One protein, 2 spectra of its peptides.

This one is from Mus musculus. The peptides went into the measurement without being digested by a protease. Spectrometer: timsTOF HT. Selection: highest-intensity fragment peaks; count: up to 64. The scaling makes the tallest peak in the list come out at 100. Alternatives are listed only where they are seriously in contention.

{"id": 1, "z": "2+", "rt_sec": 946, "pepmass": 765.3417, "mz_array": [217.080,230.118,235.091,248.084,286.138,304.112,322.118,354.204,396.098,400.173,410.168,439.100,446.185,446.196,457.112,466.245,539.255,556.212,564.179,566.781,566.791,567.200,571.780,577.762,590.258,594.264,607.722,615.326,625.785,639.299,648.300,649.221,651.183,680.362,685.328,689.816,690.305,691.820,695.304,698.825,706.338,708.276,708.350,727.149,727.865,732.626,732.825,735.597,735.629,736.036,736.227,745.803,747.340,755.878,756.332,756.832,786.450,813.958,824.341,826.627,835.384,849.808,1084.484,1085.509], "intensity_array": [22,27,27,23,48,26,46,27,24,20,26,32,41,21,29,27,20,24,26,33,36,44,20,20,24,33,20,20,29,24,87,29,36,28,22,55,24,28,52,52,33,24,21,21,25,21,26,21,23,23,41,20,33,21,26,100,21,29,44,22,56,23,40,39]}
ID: KDSDFLEKNMSTD
Estimated probability: 0.99
Lower-ranked matches: none
Fragment assignments: 217.080 = y2-H2O | 235.091 = y2 | 304.112 = y3-H2O | 322.118 = y3 | 446.185 = b4 | 539.255 = b9²⁺ | 567.200 = y5 | 639.299 = b11-H2O²⁺ | 648.300 = b11²⁺ | 689.816 = b12-H2O²⁺ | 690.305 = b12-NH3²⁺ | 695.304 = y6 | 698.825 = b12²⁺ | 706.338 = b6 | 756.332 = precursor-H2O²⁺ | 756.832 = precursor-NH3²⁺ | 824.341 = y7 | 835.384 = b7 | 1084.484 = y9

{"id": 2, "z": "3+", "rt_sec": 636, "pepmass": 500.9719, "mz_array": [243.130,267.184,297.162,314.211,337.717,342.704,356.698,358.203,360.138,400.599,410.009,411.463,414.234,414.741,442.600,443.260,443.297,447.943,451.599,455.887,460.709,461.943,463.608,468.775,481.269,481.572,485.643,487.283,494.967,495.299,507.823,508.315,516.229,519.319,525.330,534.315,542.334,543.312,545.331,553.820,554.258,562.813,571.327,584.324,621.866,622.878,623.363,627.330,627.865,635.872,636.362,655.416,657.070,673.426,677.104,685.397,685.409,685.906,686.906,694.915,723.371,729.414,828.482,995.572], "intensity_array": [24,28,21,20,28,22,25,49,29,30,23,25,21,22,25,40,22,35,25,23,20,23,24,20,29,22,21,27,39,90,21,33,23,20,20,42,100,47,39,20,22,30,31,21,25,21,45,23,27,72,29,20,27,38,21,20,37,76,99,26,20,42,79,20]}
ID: KKTEEIVKEGKVL
Estimated probability: 0.99
Lower-ranked matches: none
Fragment assignments: 356.698 = b6-NH3²⁺ | 360.138 = internal TEE | 414.234 = internal VKEG | 414.741 = b7²⁺ | 443.260 = internal KEGK | 443.297 = y8²⁺ | 487.283 = b4 | 494.967 = precursor-H2O³⁺ | 495.299 = precursor-NH3³⁺ | 507.823 = y9²⁺ | 534.315 = b9-H2O²⁺ | 543.312 = b9²⁺ | 545.331 = y5 | 562.813 = b10-H2O²⁺ | 635.872 = b11²⁺ | 655.416 = y6-H2O | 673.426 = y6 | 685.409 = b12²⁺ | 686.906 = y12²⁺ | 729.414 = b6 | 828.482 = b7

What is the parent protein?
Acyl-coenzyme A diphosphatase NUDT19 (Nudt19, P11930).

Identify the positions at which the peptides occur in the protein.
KDSDFLEKNMSTD (293-305), KKTEEIVKEGKVL (306-318).

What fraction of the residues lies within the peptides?
Coverage: 26 of 357 residues, 7%.